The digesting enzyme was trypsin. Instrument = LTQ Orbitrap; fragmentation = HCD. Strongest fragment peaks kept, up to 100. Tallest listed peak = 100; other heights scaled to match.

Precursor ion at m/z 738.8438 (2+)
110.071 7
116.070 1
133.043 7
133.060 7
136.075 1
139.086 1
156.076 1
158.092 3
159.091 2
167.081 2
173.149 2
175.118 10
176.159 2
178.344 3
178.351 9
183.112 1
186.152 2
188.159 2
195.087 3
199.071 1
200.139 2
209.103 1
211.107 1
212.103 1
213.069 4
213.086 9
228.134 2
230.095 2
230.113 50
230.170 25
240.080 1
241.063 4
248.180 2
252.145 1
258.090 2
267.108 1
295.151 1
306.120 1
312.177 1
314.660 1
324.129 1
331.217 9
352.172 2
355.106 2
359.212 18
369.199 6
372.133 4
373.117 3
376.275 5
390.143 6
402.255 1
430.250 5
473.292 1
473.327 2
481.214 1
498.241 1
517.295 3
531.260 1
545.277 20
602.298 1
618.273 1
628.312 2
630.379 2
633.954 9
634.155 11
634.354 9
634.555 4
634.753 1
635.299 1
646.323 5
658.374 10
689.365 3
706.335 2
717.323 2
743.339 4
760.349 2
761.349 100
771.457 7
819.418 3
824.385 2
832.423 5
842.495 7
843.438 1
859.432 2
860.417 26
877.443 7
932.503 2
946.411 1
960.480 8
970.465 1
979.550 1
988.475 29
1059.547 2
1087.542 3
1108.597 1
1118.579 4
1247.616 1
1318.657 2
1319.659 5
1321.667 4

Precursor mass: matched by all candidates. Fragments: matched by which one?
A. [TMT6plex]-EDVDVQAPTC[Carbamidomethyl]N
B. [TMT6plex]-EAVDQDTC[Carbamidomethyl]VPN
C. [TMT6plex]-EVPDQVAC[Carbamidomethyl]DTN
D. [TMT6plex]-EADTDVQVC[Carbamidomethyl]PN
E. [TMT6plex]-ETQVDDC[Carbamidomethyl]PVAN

[TMT6plex]-EADTDVQVC[Carbamidomethyl]PN (D). Matches (b and y ions) = 2 for A, 5 for B, 2 for C, 11 for D and 2 for E.

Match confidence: high
Ions assigned:
133.060: y1
230.113: y2
390.143: y3
359.212: b1
430.250: b2
545.277: b3
646.323: b4
761.349: b5
860.417: b6
988.475: b7
1087.542: b8
212.103: y2-H2O
213.086: y2-NH3
372.133: y3-H2O
373.117: y3-NH3
628.312: b4-H2O
743.339: b5-H2O
970.465: b7-H2O
331.217: a1
402.255: a2
832.423: a6
960.480: a7
1059.547: a8
200.139: int VQ-CO
228.134: int VQ
230.095: int C[Carbamidomethyl]P-CO
258.090: int C[Carbamidomethyl]P
133.043: imm(C(cam))
230.170: whole tag